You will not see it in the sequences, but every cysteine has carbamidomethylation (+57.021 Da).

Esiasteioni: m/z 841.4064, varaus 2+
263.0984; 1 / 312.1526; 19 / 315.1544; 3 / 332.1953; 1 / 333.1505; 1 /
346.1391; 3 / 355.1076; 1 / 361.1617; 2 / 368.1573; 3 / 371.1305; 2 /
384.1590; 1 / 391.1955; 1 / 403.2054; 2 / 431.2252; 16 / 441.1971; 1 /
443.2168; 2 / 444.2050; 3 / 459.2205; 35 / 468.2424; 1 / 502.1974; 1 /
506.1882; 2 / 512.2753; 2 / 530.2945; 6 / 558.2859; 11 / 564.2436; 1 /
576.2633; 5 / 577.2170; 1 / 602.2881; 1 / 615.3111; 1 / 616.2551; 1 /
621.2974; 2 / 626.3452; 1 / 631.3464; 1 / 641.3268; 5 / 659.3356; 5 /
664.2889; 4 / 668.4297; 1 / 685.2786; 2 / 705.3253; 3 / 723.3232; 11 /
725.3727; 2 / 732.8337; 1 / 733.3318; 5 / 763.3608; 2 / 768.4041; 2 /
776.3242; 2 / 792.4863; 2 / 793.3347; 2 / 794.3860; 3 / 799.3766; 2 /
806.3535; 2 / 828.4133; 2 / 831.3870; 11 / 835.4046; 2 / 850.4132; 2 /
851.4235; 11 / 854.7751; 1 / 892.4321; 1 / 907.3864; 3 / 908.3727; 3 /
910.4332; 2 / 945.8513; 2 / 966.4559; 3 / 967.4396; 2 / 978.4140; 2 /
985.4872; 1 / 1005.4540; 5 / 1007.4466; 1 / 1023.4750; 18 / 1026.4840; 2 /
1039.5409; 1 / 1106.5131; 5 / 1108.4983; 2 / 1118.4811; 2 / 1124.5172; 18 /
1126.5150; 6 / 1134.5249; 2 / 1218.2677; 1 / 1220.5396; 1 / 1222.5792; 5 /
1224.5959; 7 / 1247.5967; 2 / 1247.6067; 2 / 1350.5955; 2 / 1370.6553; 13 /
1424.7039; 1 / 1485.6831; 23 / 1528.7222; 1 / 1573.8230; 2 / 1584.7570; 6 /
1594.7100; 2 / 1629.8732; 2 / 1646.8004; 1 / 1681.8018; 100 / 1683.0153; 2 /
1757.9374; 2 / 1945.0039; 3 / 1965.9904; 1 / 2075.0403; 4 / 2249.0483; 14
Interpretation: PVDFVTGDKFDENAK (high)
Modifications: none | Theoretical neutral mass: 1680.7995 Da | Mass error: -0.8 ppm | Matched intensity: 69% | Bonds covered: 12 of 14 | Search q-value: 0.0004 | Taxon: Mus musculus | Observed mass: 1680.798 Da | Cleavage: one end was not made by the enzyme
What each peak is: y3 = 332.1953; y5 = 576.2633; y6 = 723.3232; y7 = 851.4235; y8 = 966.4559; y9 = 1023.4750; y10 = 1124.5172; y12 = 1370.6553; y13 = 1485.6831; y14 = 1584.7570; b3 = 312.1526; b4 = 459.2205; b5 = 558.2859; b6 = 659.3356; b8 = 831.3870; b12 = 1350.5955; b13^2 = 732.8337; y4-18 = 443.2168; y4-17 = 444.2050; y6-18 = 705.3253; y9-18 = 1005.4540; y10-18 = 1106.5131; b6-18 = 641.3268; b11-18^2 = 602.2881; a4 = 431.2252; a5 = 530.2945; a6 = 631.3464; p = 1681.8018; int. DKF = 391.1955; int. FDEN = 506.1882

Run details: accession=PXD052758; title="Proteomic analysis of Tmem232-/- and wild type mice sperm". organism=Mus musculus. Recorded for this sample: material: sperm from caudal epididymis; time: 8 weeks old; multiplexed genotypes: Tmem232 knockout and wild type. enzyme=trypsin. Acquisition instrument: timsTOF Pro. Processing: isotope clusters collapsed and converted to charge 1; other peaks left as measured.